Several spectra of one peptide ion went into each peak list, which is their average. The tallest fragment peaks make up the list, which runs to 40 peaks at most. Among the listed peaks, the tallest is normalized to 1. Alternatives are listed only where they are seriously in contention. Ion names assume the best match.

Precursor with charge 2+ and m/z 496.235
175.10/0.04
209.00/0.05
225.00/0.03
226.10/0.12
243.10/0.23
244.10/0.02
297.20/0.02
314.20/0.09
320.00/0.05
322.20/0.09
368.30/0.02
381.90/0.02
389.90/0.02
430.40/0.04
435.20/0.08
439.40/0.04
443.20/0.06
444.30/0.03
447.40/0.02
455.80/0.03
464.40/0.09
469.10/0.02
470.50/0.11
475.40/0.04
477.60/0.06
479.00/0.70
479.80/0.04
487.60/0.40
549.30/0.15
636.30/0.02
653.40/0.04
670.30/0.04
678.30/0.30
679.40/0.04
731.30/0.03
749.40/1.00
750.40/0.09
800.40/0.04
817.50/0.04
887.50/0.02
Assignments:
- y1, 175.10
- y2, 322.20
- y3, 435.20
- y4, 549.30
- y5, 678.30
- y6, 749.40
- y7^2, 439.40
- b2, 243.10
- b3, 314.20
- b4, 443.20
- b6, 670.30
- b7, 817.50
- y6-H2O, 731.30
- b2-NH3, 226.10
- b3-NH3, 297.20
- b6-NH3, 653.40
- b7-NH3, 800.40
- p-H2O^2, 487.60
- y5 13C, 679.40
- y6 13C, 750.40
Top hit: NQAENIM[+15.9949]R
Assignment confidence: high, 99%
Mods: oxidation on M7 | Formula: C38H66N14O15S | Theoretical neutral mass: 990.4553 Da | Share of listed intensity explained: 67% | Bond coverage: 7 of 7 | Protein match: Dipeptidase 1 (Dpep1, P31430) | Protein positions: 21-28 | Species: Rattus norvegicus

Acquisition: Biological source: Rattus norvegicus. Fragmentation technique: CID. MS2 resolution: low (0.5 m/z tolerance).